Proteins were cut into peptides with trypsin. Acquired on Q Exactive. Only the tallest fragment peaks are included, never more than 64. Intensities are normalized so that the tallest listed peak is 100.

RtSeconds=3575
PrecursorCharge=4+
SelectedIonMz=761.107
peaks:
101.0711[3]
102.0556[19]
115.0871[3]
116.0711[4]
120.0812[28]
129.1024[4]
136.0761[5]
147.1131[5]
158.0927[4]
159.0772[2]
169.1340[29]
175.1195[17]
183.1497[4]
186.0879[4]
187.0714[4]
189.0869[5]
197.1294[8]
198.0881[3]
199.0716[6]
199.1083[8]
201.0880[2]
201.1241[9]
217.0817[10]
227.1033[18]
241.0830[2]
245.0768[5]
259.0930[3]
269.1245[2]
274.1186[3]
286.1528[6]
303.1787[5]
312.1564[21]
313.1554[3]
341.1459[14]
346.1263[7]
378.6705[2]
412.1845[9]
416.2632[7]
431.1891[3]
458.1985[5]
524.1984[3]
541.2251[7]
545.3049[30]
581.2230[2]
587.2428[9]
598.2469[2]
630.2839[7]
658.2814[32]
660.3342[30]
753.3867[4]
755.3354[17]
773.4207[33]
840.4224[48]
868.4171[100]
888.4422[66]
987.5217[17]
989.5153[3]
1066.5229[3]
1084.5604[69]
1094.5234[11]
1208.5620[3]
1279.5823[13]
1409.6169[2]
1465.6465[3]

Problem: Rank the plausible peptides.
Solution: DADREAPLPENAEGFSEEPVDIDELQR
Match confidence: confident

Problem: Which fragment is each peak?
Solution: 101.0711 (Q immonium) | 102.0556 (E immonium) | 120.0812 (F immonium) | 158.0927 (y1-NH3) | 159.0772 (a2) | 169.1340 (int. PV-CO) | 175.1195 (y1) | 186.0879 (int. NA) | 187.0714 (b2) | 189.0869 (int. SE-CO) | 197.1294 (int. PV) | 199.0716 (int. SE-H2O) | 199.1083 (int. PE-CO) | 201.0880 (int. EA) | 217.0817 (int. SE) | 227.1033 (int. PE) | 241.0830 (int. EE-H2O) | 245.0768 (int. DE) | 259.0930 (int. EE) | 286.1528 (y2-NH3) | 303.1787 (y2) | 312.1564 (int. PVD) | 341.1459 (int. PEN) | 346.1263 (int. SEE) | 412.1845 (int. PENA) | 416.2632 (y3) | 458.1985 (b4) | 541.2251 (int. PENAE) | 545.3049 (y4) | 587.2428 (b5) | 598.2469 (int. PENAEG) | 630.2839 (a6) | 658.2814 (b6) | 660.3342 (y5) | 755.3354 (b7) | 773.4207 (y6) | 840.4224 (a8) | 868.4171 (b8) | 888.4422 (y7) | 987.5217 (y8) | 1066.5229 (a10) | 1084.5604 (y9) | 1094.5234 (b10) | 1208.5620 (b11) | 1279.5823 (b12) | 1465.6465 (b14)